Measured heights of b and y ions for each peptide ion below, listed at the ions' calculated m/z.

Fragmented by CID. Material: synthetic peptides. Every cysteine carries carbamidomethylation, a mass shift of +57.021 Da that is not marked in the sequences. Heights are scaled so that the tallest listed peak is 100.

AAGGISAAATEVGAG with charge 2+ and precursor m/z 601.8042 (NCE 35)
200.1030,4.4 b3
204.0979,13.8 y3
257.1244,3.1 b4
303.1663,31.9 y4
370.2085,28.8 b5
432.2089,44.9 y5
457.2405,18.0 b6
528.2776,68.1 b7
533.2566,100.0 y6
599.3148,0.2 b8
670.3519,99.6 b9
675.3308,52.8 y8
746.3679,15.6 y9
771.3995,61.8 b10
833.4000,38.5 y10
900.4421,83.1 b11
946.4840,1.0 y11
999.5106,81.8 b12
1003.5055,5.6 y12
1056.5320,46.2 b13
1060.5270,1.3 y13

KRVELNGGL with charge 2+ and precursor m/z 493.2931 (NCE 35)
189.1234,19.1 y2
246.1448,21.6 y3
257.1608,1.9 b4^2+
285.2033,22.1 b2
313.7029,9.7 b5^2+
360.1878,23.5 y4
370.7243,29.9 b6^2+
384.2718,12.0 b3
399.2350,42.4 b7^2+
427.7458,100.0 b8^2+
473.2718,18.2 y5
513.3143,74.7 b4
602.3144,3.5 y6
626.3984,93.4 b5
701.3828,12.2 y7
740.4413,93.2 b6
797.4628,27.9 b7
854.4843,31.4 b8
857.4839,20.8 y8

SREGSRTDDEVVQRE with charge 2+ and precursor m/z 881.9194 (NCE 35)
304.1616,0.2 y2
373.1830,3.5 b3
387.6963,0.2 b7^2+
430.2045,0.6 b4
432.2201,0.4 y3
445.2097,0.5 b8^2+
502.7232,0.9 b9^2+
517.2365,1.9 b5
531.2885,1.2 y4
567.2445,0.3 b10^2+
616.7787,0.2 b11^2+
623.8047,0.3 y10^2+
630.3569,13.5 y5
666.3129,0.3 b12^2+
673.3376,4.6 b6
695.8315,1.4 y12^2+
730.3422,4.0 b13^2+
759.3995,70.9 y6
760.3528,22.7 y13^2+
774.3853,2.4 b7
808.3928,100.0 b14^2+
838.4033,2.0 y14^2+
874.4265,63.9 y7
889.4122,25.0 b8
989.4534,3.5 y8
1004.4391,36.1 b9
1090.5011,3.3 y9
1133.4818,1.1 b10
1232.5502,0.7 b11
1246.6022,0.5 y10
1331.6187,1.1 b12
1333.6343,0.7 y11
1390.6558,3.2 y12
1459.6771,1.1 b13
1519.6984,0.5 y13

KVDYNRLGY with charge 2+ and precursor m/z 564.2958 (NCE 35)
182.0812,1.8 y1
228.1707,4.5 b2
239.1026,2.3 y2
253.6341,0.3 b4^2+
343.1976,16.5 b3
352.1867,1.5 y3
388.7061,2.6 b6^2+
393.2007,0.4 y6^2+
445.2481,6.6 b7^2+
450.7141,1.0 y7^2+
473.7589,10.1 b8^2+
500.2484,0.6 y8^2+
506.2609,1.9 b4
508.2878,2.2 y4
620.3038,0.5 b5
622.3307,14.3 y5
776.4050,2.9 b6
785.3940,54.7 y6
889.4890,1.4 b7
900.4210,100.0 y7
946.5105,0.9 b8
999.4894,73.2 y8

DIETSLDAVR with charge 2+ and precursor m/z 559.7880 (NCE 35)
175.1190,10.9 y1
229.1183,34.0 b2
274.1874,11.4 y2
287.1714,0.4 y5^2+
345.2245,10.6 y3
358.1609,26.2 b3
445.7325,24.1 y8^2+
459.2086,25.2 b4
460.2514,44.9 y4
502.2746,1.9 y9^2+
546.2406,11.5 b5
573.3355,34.7 y5
659.3246,12.6 b6
660.3675,39.8 y6
761.4152,69.2 y7
774.3516,7.0 b7
845.3887,8.2 b8
890.4578,100.0 y8
944.4571,18.6 b9

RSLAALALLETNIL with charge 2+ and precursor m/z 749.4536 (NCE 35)
245.1860,4.0 y2
342.2136,1.3 b7^2+
357.2245,3.7 b3
359.2289,2.1 y3
398.7556,4.5 b8^2+
455.2976,1.0 b9^2+
460.2766,2.4 y4
499.2987,5.3 b5
570.3428,6.1 b11^2+
589.3192,5.8 y5
612.3828,19.1 b6
627.3643,35.4 b12^2+
683.4199,100.0 b7
683.9062,100.0 b13^2+
702.4033,5.4 y6
796.5040,10.0 b8
815.4873,5.5 y7
886.5244,4.5 y8
909.5880,7.6 b9
999.6085,1.5 y9
1038.6306,7.8 b10
1139.6783,2.5 b11
1141.6827,2.4 y11
1253.7212,6.3 b12
1254.7667,9.5 y12

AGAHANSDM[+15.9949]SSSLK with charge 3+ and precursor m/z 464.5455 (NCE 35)
147.1128,4.1 y1
169.0846,0.4 b4^2+
200.1030,0.8 b3
260.1969,3.1 y2
261.6246,3.1 b6^2+
305.1406,3.7 b7^2+
334.6678,42.4 y6^2+
337.1619,4.1 b4
347.2289,7.9 y3
362.6541,79.7 b8^2+
392.1813,17.9 y7^2+
408.1990,5.4 b5
434.2609,20.7 y4
435.6973,21.9 y8^2+
436.1718,73.0 b9^2+
479.6878,4.7 b10^2+
521.2930,100.0 y5
522.2419,30.5 b6
523.2038,6.7 b11^2+
528.2373,3.9 y10^2+
566.7198,2.7 b12^2+
596.7668,4.8 y11^2+
609.2739,9.1 b7
632.2853,3.6 y12^2+
660.7961,16.0 y13^2+
668.3284,68.1 y6
724.3009,31.1 b8
783.3553,3.7 y7
870.3873,1.8 y8
871.3363,2.4 b9

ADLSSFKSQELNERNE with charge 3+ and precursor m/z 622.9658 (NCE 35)
187.0713,1.5 b2
209.6059,0.1 y3^2+
262.1034,1.5 y2
274.1272,0.6 y4^2+
300.1554,6.8 b3
331.1486,1.9 y5^2+
375.1951,0.2 b7^2+
387.1874,8.3 b4
387.6907,8.3 y6^2+
418.2045,5.5 y3
452.2120,1.1 y7^2+
474.2195,3.6 b5
482.7404,2.8 b9^2+
516.2413,1.1 y8^2+
547.2471,19.2 y4
547.2617,19.2 b10^2+
559.7573,3.1 y9^2+
603.8037,11.7 b11^2+
661.2900,39.7 y5
697.3389,16.7 y11^2+
725.3464,3.4 b13^2+
740.8550,38.8 y12^2+
749.3828,2.6 b7
774.3741,7.2 y6
784.3710,100.0 y13^2+
803.3970,8.1 b14^2+
836.4149,1.0 b8
840.9130,57.5 y14^2+
860.4185,12.1 b15^2+
898.4265,4.4 y15^2+
903.4166,4.4 y7
964.4734,1.6 b9
1031.4752,0.1 y8
1093.5160,4.2 b10
1118.5072,0.9 y9
1206.6001,0.9 b11

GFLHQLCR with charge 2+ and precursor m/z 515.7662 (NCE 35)
175.1190,5.2 y1
205.0972,10.9 b2
228.1237,0.1 b4^2+
288.6497,0.5 y4^2+
292.1530,0.1 b5^2+
318.1812,6.2 b3
335.1496,17.7 y2
348.6950,0.7 b6^2+
357.1792,100.0 y5^2+
413.7213,70.0 y6^2+
428.7104,0.4 b7^2+
448.2337,36.6 y3
455.2401,27.5 b4
487.2555,8.7 y7^2+
576.2922,80.9 y4
583.2987,18.7 b5
696.3828,13.9 b6
713.3511,72.2 y5
826.4352,13.4 y6
856.4134,8.3 b7

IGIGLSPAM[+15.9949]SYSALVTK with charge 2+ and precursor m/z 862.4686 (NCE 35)
248.1605,1.2 y2
284.1969,0.6 b3
341.2183,6.6 b4
347.2289,3.9 y3
454.3024,6.4 b5
460.3130,2.7 y4
508.2601,0.2 y9^2+
531.3501,1.9 y5
541.3344,4.2 b6
543.7786,0.4 y10^2+
592.3050,17.5 y11^2+
618.3821,29.9 y6
635.8210,15.0 y12^2+
638.3872,0.7 b7
692.3630,1.8 y13^2+
709.4243,1.8 b8
720.8738,9.1 y14^2+
777.4158,17.3 y15^2+
781.4454,4.7 y7
805.9266,5.9 y16^2+
856.4597,0.2 b9
868.4775,1.7 y8
943.4918,5.0 b10
1015.5129,5.0 y9
1086.5499,4.1 y10
1106.5551,1.3 b11
1183.6028,100.0 y11
1193.5870,1.8 b12
1264.6241,2.6 b13
1270.6348,51.8 y12
1377.7083,4.1 b14
1383.7189,3.9 y13
1440.7402,5.3 y14
1476.7767,4.5 b15
1553.8243,0.2 y15
1577.8243,0.7 b16
1610.8458,0.1 y16

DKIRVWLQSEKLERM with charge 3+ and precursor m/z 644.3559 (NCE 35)
218.1047,0.1 y3^2+
244.1292,2.8 b2
257.1608,0.6 b4^2+
274.6467,0.6 y4^2+
306.1594,20.4 y2
338.6942,22.6 y5^2+
357.2133,5.3 b3
399.7347,10.0 b6^2+
403.2155,3.1 y6^2+
435.2020,30.2 y3
446.7315,28.4 y7^2+
456.2767,19.6 b7^2+
510.7608,6.2 y8^2+
513.3143,14.6 b4
520.3060,15.3 b8^2+
548.2861,100.0 y4
563.8220,8.3 b9^2+
567.3028,15.0 y9^2+
612.3828,18.2 b5
628.3433,10.0 b10^2+
660.3425,4.4 y10^2+
676.3810,62.1 y5
692.3908,18.5 b11^2+
709.8766,10.2 y11^2+
748.9328,17.9 b12^2+
787.9272,25.8 y12^2+
798.4621,27.7 b6
805.4236,39.9 y6
813.4541,23.2 b13^2+
844.4692,75.1 y13^2+
891.5047,8.5 b14^2+
892.4557,96.4 y7
908.5167,2.4 y14^2+
911.5461,34.8 b7
1020.5143,23.4 y8
1039.6047,23.9 b8
1126.6367,5.5 b9
1133.5983,5.7 y9
1255.6793,17.4 b10
1319.6776,0.7 y10
1383.7743,0.6 b11
1418.7461,0.2 y11

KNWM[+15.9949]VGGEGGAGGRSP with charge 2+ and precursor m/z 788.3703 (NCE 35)
243.1452,4.8 b2
359.2037,5.9 y3
394.1883,2.2 y9^2+
416.2252,6.6 y4
422.6990,1.7 y10^2+
429.2245,7.0 b3
473.2467,16.5 y5
488.2213,1.7 b9^2+
500.7440,2.6 y12^2+
544.2838,9.3 y6
552.2505,2.2 b11^2+
574.2617,3.4 y13^2+
576.2599,5.1 b4
601.3052,13.1 y7
609.2720,2.1 b13^2+
658.3267,78.8 y8
675.3283,24.3 b5
687.3226,35.2 b14^2+
724.3228,38.3 y15^2+
730.8386,81.0 b15^2+
844.3907,27.1 y10
901.4122,100.0 y11
918.4138,22.7 b8
975.4353,3.1 b9
1000.4807,44.0 y12
1032.4568,6.6 b10
1103.4939,7.5 b11
1147.5160,16.6 y13
1160.5153,2.7 b12
1217.5367,5.0 b13
1333.5953,22.1 y14
1373.6379,0.6 b14
1447.6383,13.2 y15
1460.6699,0.6 b15

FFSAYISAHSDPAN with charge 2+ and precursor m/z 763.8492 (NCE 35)
295.1441,6.9 b2
301.1506,23.3 y3
356.1565,0.3 y7^2+
382.1761,4.0 b3
416.1776,1.8 y4
453.2133,2.7 b4
456.2145,0.7 y9^2+
503.2096,3.4 y5
573.2647,1.2 y11^2+
613.7775,6.8 b11^2+
616.2766,14.5 b5
640.2686,15.4 y6
662.3038,17.9 b12^2+
690.3149,2.0 y13^2+
697.8224,50.9 b13^2+
711.3057,23.7 y7
729.3607,29.6 b6
798.3376,46.2 y8
816.3926,6.0 b7
887.4298,4.1 b8
911.4218,28.2 y9
1024.4886,8.4 b9
1074.4851,17.2 y10
1111.5208,5.8 b10
1145.5222,5.5 y11
1226.5476,100.0 b11
1232.5542,16.0 y12
1323.6005,1.0 b12
1379.6227,0.3 y13
1394.6376,4.9 b13